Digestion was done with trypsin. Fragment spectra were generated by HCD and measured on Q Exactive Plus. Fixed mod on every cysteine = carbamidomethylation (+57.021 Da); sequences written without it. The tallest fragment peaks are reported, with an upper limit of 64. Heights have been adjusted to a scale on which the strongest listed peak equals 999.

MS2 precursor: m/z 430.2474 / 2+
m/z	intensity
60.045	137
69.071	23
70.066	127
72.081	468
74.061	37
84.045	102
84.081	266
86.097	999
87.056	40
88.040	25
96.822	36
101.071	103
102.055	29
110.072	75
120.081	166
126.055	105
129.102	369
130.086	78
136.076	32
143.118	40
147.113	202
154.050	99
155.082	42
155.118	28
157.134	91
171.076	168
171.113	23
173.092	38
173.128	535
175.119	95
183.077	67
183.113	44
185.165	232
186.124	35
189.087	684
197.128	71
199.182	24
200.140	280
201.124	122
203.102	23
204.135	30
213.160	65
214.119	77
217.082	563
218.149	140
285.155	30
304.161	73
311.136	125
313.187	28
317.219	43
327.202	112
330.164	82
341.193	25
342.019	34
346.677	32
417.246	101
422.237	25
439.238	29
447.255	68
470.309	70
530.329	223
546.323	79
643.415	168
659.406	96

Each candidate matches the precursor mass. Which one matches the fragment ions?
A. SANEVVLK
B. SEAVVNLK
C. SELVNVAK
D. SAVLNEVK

The answer is C. Counting the matched b and y ions gives 1 for A, 3 for B, 7 for C and 1 for D.

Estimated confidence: 99%
Annotation: 60.045 is a1; 72.081 is immonium V; 84.045 is immonium E-H2O; 84.081 is immonium K-NH3; 86.097 is immonium L/I; 87.056 is immonium N; 102.055 is immonium E; 129.102 is y1-H2O; 130.086 is y1-NH3; 143.118 is int(VA-CO); 147.113 is y1; 171.113 is int(VA); 185.165 is int(LV-CO); 186.124 is int(VN-CO); 189.087 is a2; 200.140 is y2-H2O; 201.124 is y2-NH3; 213.160 is int(LV); 214.119 is int(VN); 217.082 is b2; 218.149 is y2; 285.155 is int(NVA); 313.187 is int(VNV); 317.219 is y3; 327.202 is int(LVN); 330.164 is b3; 530.329 is y5; 643.415 is y6